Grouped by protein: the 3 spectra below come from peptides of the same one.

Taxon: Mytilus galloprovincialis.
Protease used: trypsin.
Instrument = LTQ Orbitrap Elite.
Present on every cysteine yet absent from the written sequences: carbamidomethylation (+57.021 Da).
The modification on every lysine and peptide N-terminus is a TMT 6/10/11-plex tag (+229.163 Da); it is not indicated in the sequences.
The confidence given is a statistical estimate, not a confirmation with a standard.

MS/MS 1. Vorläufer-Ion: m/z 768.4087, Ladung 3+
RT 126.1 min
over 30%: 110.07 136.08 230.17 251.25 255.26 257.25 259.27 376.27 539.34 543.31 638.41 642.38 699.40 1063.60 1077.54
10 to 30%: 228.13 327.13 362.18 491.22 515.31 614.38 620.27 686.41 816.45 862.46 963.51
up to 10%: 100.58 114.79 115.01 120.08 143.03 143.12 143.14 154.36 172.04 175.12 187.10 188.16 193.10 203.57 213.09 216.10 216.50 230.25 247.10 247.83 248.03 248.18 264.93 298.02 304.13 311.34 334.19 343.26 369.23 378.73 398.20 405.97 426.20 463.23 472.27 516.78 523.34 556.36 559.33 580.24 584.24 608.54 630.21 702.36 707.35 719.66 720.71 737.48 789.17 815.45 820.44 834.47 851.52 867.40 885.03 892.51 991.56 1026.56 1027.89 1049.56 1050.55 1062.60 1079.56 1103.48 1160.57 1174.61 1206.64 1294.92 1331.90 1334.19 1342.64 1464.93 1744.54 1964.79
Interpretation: GANAVGYTNYPDNVVYK
Probability correct: 99%
Could also be: -
Marked peaks: 136.08 imm(Y), 228.13 AVG internal, 230.17 tag ion, 327.13 PDN internal, 376.27 y_1, 426.20 PDNV internal, 472.27 b_3, 515.31 a_4, 539.34 y_2, 543.31 b_4, 614.38 a_5, 638.41 y_3, 642.38 b_5, 699.40 b_6, 737.48 y_4, 834.47 a_7, 851.52 y_5, 862.46 b_7, 963.51 b_8, 1049.56 a_9, 1063.60 y_7, 1077.54 b_9

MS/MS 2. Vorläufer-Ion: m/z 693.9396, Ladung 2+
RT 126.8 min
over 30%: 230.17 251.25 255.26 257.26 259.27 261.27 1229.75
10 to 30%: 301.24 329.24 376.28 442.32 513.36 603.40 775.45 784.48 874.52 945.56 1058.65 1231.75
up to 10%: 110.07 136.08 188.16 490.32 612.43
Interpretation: VLAVGDLNK
Probability correct: 99%
Could also be: -
Marked peaks: 230.17 tag ion, 301.24 a_1, 329.24 b_1, 376.28 y_1, 442.32 b_2, 490.32 y_2, 513.36 b_3, 603.40 y_3, 612.43 b_4, 775.45 y_5, 784.48 b_6, 874.52 y_6, 945.56 y_7, 1058.65 y_8

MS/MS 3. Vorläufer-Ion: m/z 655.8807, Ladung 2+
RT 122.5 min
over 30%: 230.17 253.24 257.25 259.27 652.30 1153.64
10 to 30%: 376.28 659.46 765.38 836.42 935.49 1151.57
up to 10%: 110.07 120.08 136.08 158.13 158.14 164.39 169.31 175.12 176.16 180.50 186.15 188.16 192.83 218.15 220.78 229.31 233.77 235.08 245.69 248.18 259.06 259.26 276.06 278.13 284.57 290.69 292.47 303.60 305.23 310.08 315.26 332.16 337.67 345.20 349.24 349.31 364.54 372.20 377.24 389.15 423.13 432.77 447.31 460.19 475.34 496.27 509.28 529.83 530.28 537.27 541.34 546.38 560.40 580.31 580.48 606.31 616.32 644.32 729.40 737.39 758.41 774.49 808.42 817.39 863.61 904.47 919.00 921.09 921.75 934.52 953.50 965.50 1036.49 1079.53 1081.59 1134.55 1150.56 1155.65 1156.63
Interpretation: FCDLAVK
Probability correct: 99%
Could also be: -
Marked peaks: 120.08 imm(F), 230.17 tag ion, 349.24 a_1, 376.28 y_1, 377.24 b_1, 389.15 CDL internal, 460.19 CDLA internal, 475.34 y_2, 509.28 a_2, 537.27 b_2, 546.38 y_3, 652.30 b_3, 659.46 y_4, 737.39 a_4, 765.38 b_4, 774.49 y_5, 808.42 a_5, 836.42 b_5, 934.52 y_6, 935.49 b_6

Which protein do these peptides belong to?
Pyruvate carboxylase (MGAL_10B041924, A0A8B6G4G5).

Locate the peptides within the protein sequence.
GANAVGYTNYPDNVVYK (211-227), FCDLAVK (228-234), VLAVGDLNK (628-636).

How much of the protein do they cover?
33 of the 748 residues, or 4%.